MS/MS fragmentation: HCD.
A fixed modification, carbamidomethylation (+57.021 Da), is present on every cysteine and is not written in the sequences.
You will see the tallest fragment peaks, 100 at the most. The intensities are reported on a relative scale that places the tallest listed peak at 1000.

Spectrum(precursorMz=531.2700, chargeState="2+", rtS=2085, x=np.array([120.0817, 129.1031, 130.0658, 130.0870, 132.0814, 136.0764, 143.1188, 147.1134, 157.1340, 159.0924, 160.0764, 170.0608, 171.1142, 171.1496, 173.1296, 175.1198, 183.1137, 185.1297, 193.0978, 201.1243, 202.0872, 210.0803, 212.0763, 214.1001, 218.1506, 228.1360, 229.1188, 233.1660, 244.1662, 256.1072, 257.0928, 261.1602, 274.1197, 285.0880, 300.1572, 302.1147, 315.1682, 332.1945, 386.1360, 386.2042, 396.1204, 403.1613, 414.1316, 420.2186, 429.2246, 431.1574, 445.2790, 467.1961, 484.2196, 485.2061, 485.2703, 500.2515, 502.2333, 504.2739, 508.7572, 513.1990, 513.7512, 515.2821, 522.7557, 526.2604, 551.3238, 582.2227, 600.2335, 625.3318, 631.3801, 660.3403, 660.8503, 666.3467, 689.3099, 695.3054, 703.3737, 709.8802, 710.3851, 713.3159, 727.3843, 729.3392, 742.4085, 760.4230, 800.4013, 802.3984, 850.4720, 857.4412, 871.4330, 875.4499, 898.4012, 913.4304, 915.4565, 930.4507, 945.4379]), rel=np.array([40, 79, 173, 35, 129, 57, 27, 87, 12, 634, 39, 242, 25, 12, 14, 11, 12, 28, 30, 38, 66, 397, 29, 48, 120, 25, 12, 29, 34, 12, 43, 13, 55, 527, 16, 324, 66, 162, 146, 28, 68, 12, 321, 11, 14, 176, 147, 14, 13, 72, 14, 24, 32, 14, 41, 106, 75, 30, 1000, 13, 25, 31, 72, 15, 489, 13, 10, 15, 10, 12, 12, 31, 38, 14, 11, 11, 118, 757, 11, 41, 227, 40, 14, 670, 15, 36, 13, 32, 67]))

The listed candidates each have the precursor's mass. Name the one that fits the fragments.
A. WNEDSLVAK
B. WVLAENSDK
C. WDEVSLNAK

C
How many b and y ions match? 3 for A, 3 for B and 9 for C.

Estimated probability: 0.99
Identified fragments: prec-NH3^2 = 522.7557; y(7) = 760.4230; y(8) = 875.4499; imm. W = 159.0924; y(6) = 631.3801; b(2) = 302.1147; b(3) = 431.1574; y(3) = 332.1945; y(4) = 445.2790; y(2) = 218.1506; y(7)-H2O = 742.4085; y(1) = 147.1134; y(1)-H2O = 129.1031; y(3)-NH3 = 315.1682; a(2) = 274.1197; y(8)-H2O = 857.4412; y(2)-NH3 = 201.1243; y(1)-NH3 = 130.0870; y(5)-NH3 = 515.2821; int(SLNA) = 386.2042; int(LN) = 228.1360; b(8)-NH3 = 898.4012; y(8)-H2O^2 = 429.2246; int(EV) = 229.1188; a(3) = 403.1613